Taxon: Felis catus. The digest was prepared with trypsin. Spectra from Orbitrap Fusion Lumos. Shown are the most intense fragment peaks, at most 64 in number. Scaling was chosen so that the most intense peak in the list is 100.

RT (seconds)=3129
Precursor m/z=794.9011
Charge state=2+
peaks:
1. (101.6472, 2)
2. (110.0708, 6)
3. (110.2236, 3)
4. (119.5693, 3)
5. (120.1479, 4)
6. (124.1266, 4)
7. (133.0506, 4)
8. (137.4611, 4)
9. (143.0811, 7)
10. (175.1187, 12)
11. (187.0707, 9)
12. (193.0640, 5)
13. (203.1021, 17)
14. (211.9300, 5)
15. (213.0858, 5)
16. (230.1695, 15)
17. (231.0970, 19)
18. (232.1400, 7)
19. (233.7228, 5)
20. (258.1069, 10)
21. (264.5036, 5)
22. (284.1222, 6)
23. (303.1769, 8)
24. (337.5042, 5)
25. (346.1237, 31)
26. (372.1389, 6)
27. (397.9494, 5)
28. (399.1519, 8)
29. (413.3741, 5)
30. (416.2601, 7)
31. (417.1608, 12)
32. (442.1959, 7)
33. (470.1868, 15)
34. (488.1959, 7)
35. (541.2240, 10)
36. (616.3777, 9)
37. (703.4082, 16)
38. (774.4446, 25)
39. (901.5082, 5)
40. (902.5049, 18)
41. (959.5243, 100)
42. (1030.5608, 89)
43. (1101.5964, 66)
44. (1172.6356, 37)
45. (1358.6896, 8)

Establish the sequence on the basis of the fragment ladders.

For the precursor at m/z 794.9011 in charge state 2+, the neutral mass is 1587.788 Da.

The y series goes from the C-terminus, and its starting value is water plus a proton (19.018):
y1 175.1187: +156.1009 = R
y2 232.1400: +57.0213 = G
y3 303.1769: +71.0369 = A
y4 416.2601: +113.0832 = L/I
y6 616.3777: +200.1176 = tentatively L/I + S, or T + V, order unknown
y7 703.4082: +87.0305 = S
y8 774.4446: +71.0364 = A
y9 902.5049: +128.0603 = Q
y10 959.5243: +57.0194 = G
y11 1030.5608: +71.0365 = A
y12 1101.5964: +71.0356 = A
y13 1172.6356: +71.0392 = A
y15 1358.6896: +186.0540 = tentatively A + D, or E + G, order unknown
Whole peptide (MH+) minus the last y ion: 230.11 = tentatively E + T, or M + V, order unknown

Here is the b series, read from the N-terminus and starting from a proton (1.007):
b2 231.0970: +230.0897 = tentatively E + T, or M + V, order unknown
b3 346.1237: +115.0267 = D
b4 417.1608: +71.0371 = A
b5 488.1959: +71.0351 = A

These steps get as far as [gap 230.0897]DAAAAGQAS[gap 200.1176]LAGR, leaving the gaps open. I and L are not distinguished.

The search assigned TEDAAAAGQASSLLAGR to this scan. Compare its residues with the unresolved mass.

TE weighs 230.090, for the gap of 230.0897.
SL weighs 200.116, for the gap of 200.1176.
Calculated mass 1587.785 Da; observed 1587.788 Da.

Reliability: 0.99
Fragment ions:
| m/z | ion |
|---|---|
| 143.08 | AA internal |
| 175.12 | y1 |
| 187.07 | DA internal |
| 203.10 | a2 |
| 213.09 | b2-H2O |
| 231.10 | b2 |
| 232.14 | y2 |
| 258.11 | DAA internal |
| 303.18 | y3 |
| 346.12 | b3 |
| 399.15 | b4-H2O |
| 416.26 | y4 |
| 417.16 | b4 |
| 470.19 | b5-H2O |
| 488.20 | b5 |
| 541.22 | b6-H2O |
| 616.38 | y6 |
| 703.41 | y7 |
| 774.44 | y8 |
| 902.50 | y9 |
| 959.52 | y10 |
| 1030.56 | y11 |
| 1101.60 | y12 |
| 1172.64 | y13 |
| 1358.69 | y15 |